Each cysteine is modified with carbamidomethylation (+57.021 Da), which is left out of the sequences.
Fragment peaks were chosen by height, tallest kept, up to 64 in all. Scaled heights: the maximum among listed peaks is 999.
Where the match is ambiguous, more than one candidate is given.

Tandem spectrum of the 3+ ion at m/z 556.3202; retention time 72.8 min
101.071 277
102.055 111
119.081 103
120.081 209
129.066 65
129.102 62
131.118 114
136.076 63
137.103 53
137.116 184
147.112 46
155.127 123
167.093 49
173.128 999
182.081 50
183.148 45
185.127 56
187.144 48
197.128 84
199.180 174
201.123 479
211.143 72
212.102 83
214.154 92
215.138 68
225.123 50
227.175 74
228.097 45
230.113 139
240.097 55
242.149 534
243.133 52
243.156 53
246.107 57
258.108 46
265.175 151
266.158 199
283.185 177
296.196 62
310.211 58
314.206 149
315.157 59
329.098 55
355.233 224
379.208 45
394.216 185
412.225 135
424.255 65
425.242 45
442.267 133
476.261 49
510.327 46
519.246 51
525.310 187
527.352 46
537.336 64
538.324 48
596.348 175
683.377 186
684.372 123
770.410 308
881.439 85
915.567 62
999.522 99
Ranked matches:
#1 SLLQLITQSSALEQK[Label:13C(6)15N(2)]: 99%
Molecular formula: C66[13C]6H127N17[15N]2O25 | Error: -0.3 ppm | Cleavages seen: 11 of 14 | Protein match: DNA ligase 4 (LIG4, P49917) | Stretches of unproven order: S1-L2, T7-Q8
Ion assignments:
ion	m/z
immonium Q	101.071
immonium E	102.055
y1-H2O	137.116
y1	155.127
a2	173.128
internal AL	185.127
internal IT-CO	187.144
internal IT-H2O	197.128
internal LL-CO	199.180
b2	201.123
internal TQ-H2O	212.102
internal LQ-CO	214.154
internal IT	215.138
internal LE-H2O	225.123
internal LL	227.175
internal SSA-H2O	228.097
internal TQ	230.113
internal EQ-H2O	240.097
internal LQ	242.149
internal LE	243.133
internal SSA	246.107
internal EQ	258.108
y2-H2O	265.175
y2-NH3	266.158
y2	283.185
b3-H2O	296.196
b3	314.206
internal LLQ	355.233
y3-H2O	394.216
y3	412.225
b4-H2O	424.255
b4-NH3	425.242
b4	442.267
y4	525.310
b5-H2O	537.336
b5-NH3	538.324
y5	596.348
y6	683.377
y7	770.410
y8-NH3	881.439
y9	999.522

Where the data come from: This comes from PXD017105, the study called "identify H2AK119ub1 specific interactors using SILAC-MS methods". The biological material was derived from Homo sapiens. Experimental condition: strain: HEK293T; material: nuclear extract pull-down; extract: mononucleosome pull-down, in-gel digest; bait: H2AK119ub1 mononucleosome and unmodified H2A mononucleosome mixed. The protein sample was treated with trypsin for digestion. The instrument in this experiment was Q Exactive; ions were fragmented by HCD.